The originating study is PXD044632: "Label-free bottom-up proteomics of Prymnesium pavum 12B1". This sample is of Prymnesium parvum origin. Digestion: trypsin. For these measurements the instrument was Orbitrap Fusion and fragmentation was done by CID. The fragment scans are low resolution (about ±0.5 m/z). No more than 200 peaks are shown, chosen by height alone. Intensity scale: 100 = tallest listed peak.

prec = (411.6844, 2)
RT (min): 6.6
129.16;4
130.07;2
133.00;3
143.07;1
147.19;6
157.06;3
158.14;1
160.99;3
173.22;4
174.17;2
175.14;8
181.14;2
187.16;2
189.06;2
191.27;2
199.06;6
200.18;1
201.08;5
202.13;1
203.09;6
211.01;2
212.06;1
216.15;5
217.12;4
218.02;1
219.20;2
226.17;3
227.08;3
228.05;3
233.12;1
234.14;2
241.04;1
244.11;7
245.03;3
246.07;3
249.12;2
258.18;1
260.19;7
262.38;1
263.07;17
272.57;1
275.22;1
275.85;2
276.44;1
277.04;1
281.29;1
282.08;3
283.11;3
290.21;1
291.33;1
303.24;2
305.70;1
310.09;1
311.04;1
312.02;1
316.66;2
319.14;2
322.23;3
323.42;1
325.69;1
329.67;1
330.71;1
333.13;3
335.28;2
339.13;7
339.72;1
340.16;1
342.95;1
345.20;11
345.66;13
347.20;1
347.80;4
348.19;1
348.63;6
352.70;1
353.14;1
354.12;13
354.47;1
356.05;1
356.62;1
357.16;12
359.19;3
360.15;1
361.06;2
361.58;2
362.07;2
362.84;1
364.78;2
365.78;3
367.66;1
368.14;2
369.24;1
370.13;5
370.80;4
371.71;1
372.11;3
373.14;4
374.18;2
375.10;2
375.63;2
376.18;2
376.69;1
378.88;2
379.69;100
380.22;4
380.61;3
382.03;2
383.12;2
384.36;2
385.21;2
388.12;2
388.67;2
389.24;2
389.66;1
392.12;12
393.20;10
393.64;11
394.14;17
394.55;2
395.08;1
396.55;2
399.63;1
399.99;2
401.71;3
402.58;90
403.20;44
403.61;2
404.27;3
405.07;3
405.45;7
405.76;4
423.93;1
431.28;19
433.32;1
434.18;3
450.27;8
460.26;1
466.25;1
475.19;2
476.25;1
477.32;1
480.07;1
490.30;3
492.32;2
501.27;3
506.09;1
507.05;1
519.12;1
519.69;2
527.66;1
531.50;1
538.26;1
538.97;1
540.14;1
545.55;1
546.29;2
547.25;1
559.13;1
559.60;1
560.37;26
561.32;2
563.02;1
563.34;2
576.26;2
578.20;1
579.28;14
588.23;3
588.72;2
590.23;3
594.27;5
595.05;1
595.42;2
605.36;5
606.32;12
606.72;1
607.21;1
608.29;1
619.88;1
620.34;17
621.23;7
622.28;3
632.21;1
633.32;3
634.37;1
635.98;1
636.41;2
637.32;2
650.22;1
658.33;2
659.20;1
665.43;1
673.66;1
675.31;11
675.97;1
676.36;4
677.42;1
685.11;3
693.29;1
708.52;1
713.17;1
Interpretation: M[+15.9949]DEGNLK
Confidence in the match: high
Next best: none in contention
Monoisotopic mass: 821.3589 Da | Precursor mass error: -5.7 ppm | Bonds covered: 5 of 6 | Protein match: Chloroplast light harvesting protein (AB1Y20_023209, A0AB34JGA7) | Protein positions: 54-60 | Measured neutral mass: 821.354 Da | Order not shown by the fragments: G4-N5
Marked peaks: 402.58 (parent-18^2); 560.37 (y5); 431.28 (y4); 263.07 (b2); 357.16 (y3-17); 392.12 (b3); 675.31 (y6); 260.19 (y2); 147.19 (y1); 561.32 (y5 13C)